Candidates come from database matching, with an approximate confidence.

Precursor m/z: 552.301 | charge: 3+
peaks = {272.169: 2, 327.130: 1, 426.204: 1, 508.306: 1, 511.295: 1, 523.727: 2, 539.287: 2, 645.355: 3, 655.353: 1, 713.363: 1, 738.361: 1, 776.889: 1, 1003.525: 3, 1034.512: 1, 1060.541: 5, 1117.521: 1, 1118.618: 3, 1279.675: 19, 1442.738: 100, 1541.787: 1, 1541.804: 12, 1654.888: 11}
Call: IVYYLMNIHVHPR
Certainty: confident, 99%
Modified residues: none | Matched intensity: 89%
Ion assignments: 1442.738 (y11) | 1279.675 (y10) | 1541.804 (y12) | 1654.888 (precursor) | 645.355 (y5) | 1003.525 (y8) | 539.287 (b4) | 272.169 (y2) | 713.363 (y11-NH3(2+)) | 511.295 (a4) | 426.204 (internal VYY)

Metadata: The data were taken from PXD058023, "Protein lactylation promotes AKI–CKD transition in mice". The sample derives from Mus musculus. Conditions of this sample: material: kidney. The proteins were cleaved with trypsin. Mass spectrometer used: timsTOF Pro. Peaks come from MaxQuant's processed lists, in which most multiply charged fragments are given as 1+.